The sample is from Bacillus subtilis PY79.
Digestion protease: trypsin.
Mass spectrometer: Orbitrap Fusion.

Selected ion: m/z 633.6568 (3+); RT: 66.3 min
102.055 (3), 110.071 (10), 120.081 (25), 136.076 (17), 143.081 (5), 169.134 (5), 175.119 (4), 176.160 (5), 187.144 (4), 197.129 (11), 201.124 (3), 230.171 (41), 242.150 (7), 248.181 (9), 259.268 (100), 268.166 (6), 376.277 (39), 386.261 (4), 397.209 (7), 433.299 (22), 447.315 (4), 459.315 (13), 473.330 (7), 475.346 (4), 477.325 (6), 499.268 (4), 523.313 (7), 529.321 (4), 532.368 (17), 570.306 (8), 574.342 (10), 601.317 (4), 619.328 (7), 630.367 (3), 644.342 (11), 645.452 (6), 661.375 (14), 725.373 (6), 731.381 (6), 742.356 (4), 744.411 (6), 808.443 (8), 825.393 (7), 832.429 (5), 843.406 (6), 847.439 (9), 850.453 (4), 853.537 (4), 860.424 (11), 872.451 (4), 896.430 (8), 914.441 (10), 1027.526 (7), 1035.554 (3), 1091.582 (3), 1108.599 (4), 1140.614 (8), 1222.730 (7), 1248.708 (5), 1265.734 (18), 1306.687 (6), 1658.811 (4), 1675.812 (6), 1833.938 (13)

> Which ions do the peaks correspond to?
230.171: whole tag, 376.277: y1, 120.081: imm. F, 661.375: y4-64, 459.315: y2-64, 197.129: b2-18, 914.441: b9, 110.071: imm. H, 574.342: y3-64, 896.430: b9-18, 808.443: y5-64, 570.306: b5, 825.393: b8-18, 523.313: y2, 1027.526: b10, 843.406: b8, 725.373: y4, 499.268: b4, 742.356: b7, 872.451: y5, 187.144: a2

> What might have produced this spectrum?
TIFHAGDTALFSDM(ox)K(tmt) [very high, 99%]

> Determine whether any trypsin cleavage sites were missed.
None present.

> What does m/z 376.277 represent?
The peak at m/z 376.277 is assigned to y1, which represents the last residue (K), charge 1+.

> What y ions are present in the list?
y1, y2, y4 and y5.

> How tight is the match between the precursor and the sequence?
Since the calculated m/z is 633.6555, the error works out to +2.0 ppm.